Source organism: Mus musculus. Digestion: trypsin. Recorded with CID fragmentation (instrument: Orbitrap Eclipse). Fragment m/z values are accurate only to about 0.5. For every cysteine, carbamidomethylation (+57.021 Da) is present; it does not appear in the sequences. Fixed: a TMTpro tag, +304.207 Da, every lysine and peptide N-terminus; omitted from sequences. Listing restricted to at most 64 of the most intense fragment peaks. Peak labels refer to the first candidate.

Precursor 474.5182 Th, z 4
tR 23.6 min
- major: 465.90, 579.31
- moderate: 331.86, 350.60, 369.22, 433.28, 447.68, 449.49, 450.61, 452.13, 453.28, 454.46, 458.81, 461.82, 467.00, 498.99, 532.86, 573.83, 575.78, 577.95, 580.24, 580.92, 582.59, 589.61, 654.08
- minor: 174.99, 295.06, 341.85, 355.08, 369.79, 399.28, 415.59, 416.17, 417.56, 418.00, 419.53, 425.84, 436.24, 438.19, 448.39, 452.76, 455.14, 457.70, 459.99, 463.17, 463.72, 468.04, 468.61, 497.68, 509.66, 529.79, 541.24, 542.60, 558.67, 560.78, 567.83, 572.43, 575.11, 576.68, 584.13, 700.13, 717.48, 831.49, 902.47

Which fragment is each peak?
174.99 → y1
452.13 → y3
295.06 → y4^2+
717.48 → y5
831.49 → y6
416.17 → y6^2+
902.47 → y7
369.22 → b1^2+
433.28 → b2^2+
497.68 → b3^2+
532.86 → b4^2+
654.08 → b6^2+
580.92 → b5-H2O^2+
589.61 → b5^2+ or y4

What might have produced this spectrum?
1. KQQANQHNYR (confidence 0.99)

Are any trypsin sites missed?
Missed sites: 1, after K1.

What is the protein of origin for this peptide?
PH-interacting protein (Phip, Q8VDD9), residues 788 to 797.

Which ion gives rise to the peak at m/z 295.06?
The ion y4^2+ gives the peak at m/z 295.06; it corresponds to the last 4 residues (HNYR), charge 2+.

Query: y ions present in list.
y1, y3, y4, y5, y6 and y7.